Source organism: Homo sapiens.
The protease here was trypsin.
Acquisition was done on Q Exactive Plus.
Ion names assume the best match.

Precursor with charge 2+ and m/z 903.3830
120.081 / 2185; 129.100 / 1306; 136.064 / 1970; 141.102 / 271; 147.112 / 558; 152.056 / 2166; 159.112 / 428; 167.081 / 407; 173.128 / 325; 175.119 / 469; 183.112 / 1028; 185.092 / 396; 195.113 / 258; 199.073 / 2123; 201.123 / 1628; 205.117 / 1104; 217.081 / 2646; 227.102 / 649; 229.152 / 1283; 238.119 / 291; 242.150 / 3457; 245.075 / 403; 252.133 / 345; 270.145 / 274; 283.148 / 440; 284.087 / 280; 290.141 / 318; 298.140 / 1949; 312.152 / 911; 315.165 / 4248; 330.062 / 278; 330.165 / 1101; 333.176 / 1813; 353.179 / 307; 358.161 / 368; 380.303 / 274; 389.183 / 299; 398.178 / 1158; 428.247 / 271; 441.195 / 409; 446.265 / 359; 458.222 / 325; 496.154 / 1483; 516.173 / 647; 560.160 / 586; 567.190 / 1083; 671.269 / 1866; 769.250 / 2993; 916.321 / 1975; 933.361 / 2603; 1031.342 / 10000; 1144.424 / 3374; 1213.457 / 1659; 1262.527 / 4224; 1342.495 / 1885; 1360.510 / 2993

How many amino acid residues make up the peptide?
Length: 16 residues.

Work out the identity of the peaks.
205.117 y2 +SV | 333.176 y3 +Q | 446.265 y4 +I | 496.154 b4 | 567.190 b5 +A | 769.250 b7 +SD | 916.321 b8 +F | 1031.342 b9 +D | 516.173 b9^2 | 1144.424 b10 +I | 1360.510 b12 +SE | 315.165 y3-H2O | 428.247 y4-H2O | 283.148 b3-H3PO4 | 398.178 b4-H3PO4 | 671.269 b7-H3PO4 | 933.361 b9-H3PO4 | 1213.457 b11-H2O | 1262.527 b12-H3PO4 | 1342.495 b12-H2O | 173.128 int IS-CO | 183.112 int IS-H2O | 199.073 int SE-H2O | 201.123 int IS | 217.081 int SE | 242.150 int IQ | 330.165 int ISE | 458.222 int SEIQ | 120.081 immonium F

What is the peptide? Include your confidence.
RGS[Phospho]DASDFDISEIQSV
Reliability: 99%

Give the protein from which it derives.
Dystonin (DST, Q03001), residues 7508 to 7523.

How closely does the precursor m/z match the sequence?
A theoretical m/z of 903.3831 puts the error at -0.1 ppm.

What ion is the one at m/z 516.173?
It is b9^2 at m/z 516.173: the first 9 residues (RGSDASDFD), charge 2+.

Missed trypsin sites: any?
Number missed: 1, directly after R1.